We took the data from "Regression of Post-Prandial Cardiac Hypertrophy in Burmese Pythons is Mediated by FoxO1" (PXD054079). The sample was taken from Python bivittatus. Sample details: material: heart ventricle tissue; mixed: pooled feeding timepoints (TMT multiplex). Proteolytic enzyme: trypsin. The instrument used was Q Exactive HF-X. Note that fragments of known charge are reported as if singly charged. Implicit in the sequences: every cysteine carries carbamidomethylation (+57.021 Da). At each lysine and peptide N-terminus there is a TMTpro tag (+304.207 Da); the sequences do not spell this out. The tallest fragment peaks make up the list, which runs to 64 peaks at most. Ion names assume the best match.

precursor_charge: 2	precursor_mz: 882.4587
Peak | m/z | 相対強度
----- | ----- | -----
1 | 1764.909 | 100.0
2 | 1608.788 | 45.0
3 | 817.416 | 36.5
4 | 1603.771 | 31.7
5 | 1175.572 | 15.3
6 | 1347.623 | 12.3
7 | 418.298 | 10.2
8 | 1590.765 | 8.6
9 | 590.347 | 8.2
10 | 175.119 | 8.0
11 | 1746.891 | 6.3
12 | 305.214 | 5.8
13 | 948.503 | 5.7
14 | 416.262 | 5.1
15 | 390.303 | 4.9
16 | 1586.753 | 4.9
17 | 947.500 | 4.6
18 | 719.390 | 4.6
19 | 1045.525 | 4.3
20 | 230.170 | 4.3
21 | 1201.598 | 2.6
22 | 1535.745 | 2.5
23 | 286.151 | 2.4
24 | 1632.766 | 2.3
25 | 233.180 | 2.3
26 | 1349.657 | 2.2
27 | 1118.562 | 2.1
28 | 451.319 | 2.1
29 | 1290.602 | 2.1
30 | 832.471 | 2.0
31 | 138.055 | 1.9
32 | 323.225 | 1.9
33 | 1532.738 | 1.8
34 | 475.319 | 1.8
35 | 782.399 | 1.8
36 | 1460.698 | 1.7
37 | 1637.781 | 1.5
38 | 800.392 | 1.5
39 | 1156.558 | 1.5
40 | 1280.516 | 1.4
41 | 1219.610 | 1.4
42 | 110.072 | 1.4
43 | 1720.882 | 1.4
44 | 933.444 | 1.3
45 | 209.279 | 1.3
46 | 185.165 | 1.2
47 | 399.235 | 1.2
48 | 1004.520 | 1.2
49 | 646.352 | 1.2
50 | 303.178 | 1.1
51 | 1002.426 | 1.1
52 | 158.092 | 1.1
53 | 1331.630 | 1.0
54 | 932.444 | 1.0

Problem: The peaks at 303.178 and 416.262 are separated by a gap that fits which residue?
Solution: The peaks are 113.084 apart, matching leucine or isoleucine (L/I) with residue mass 113.084.

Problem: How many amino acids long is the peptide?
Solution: 13 residues.

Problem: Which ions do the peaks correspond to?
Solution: y(7) = 817.416, b(1) = 418.298, b(3) = 590.347, y(1) = 175.119, whole tag = 305.214, y(3) = 416.262, a(1) = 390.303, b(6) = 947.500, b(4) = 719.390, y(9) = 1045.525, b(9)-H2O = 1201.598, y(2)-NH3 = 286.151, b(8) = 1118.562, b(5) = 832.471, b(2) = 475.319, y(7)-NH3 = 800.392, y(10)-H2O = 1156.558, b(9) = 1219.610, y(3)-NH3 = 399.235, b(7) = 1004.520, y(5) = 646.352, y(2) = 303.178, y(1)-NH3 = 158.092, b(10)-NH3 = 1331.630, y(8) = 932.444

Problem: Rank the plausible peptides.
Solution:
- IGDELDGNTELQR (confidence 99%)

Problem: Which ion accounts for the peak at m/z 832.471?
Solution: m/z 832.471: b(5), the first 5 residues (IGDEL), charge 1+.

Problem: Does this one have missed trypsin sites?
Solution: No missed cleavages.

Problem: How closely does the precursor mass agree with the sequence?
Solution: The error is +0.4 ppm, given a calculated m/z of 882.4584.